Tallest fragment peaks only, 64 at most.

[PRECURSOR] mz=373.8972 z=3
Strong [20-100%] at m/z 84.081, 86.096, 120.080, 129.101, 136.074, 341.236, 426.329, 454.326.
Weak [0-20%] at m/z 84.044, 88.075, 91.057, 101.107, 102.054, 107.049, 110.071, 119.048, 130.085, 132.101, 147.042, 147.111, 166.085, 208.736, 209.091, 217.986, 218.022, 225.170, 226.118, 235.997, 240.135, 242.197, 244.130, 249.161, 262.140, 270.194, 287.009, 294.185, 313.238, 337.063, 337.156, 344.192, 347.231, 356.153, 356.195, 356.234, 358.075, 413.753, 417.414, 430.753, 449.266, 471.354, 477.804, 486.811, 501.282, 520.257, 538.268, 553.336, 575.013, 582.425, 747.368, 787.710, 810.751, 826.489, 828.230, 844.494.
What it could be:
1. RLALKEDKF	secure, 99%
Modified residues: none
Elemental formula: C51H86N14O14
Intensity explained: 58%
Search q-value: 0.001
Source protein: Myb-binding protein 1A (MYBBP1A, Q9BQG0)
Protein positions: 273-281
Organism: Homo sapiens
Matched peaks: 166.085 [y1]; 294.185 [y2]; 538.268 [y4]; 270.194 [b2]; 341.236 [b3]; 454.326 [b4]; 582.425 [b5]; 356.234 [b6²⁺]; 826.489 [b7]; 413.753 [b7²⁺]; 477.804 [b8²⁺]; 520.257 [y4-H2O]; 347.231 [b6-H2O²⁺]; 242.197 [a2]; 313.238 [a3]; 426.329 [a4]; 244.130 [DK internal]; 501.282 [KEDK internal]; 84.044 [immonium E-H2O]; 84.081 [immonium K-NH3]; 86.096 [immonium L/I]; 101.107 [immonium K]; 102.054 [immonium E]; 120.080 [immonium F]

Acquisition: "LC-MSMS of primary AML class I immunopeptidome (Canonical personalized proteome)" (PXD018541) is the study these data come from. Material from Homo sapiens was analysed. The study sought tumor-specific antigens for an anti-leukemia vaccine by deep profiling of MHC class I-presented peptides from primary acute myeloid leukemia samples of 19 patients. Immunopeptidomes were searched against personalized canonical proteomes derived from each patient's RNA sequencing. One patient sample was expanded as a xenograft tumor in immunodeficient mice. Recorded for this sample: material: leukemic blasts; clinical group: acute myeloid leukemia; extract: MHC class I peptides. Undigested sample; no protease applied. Tandem mass spectra were obtained on Q Exactive HF.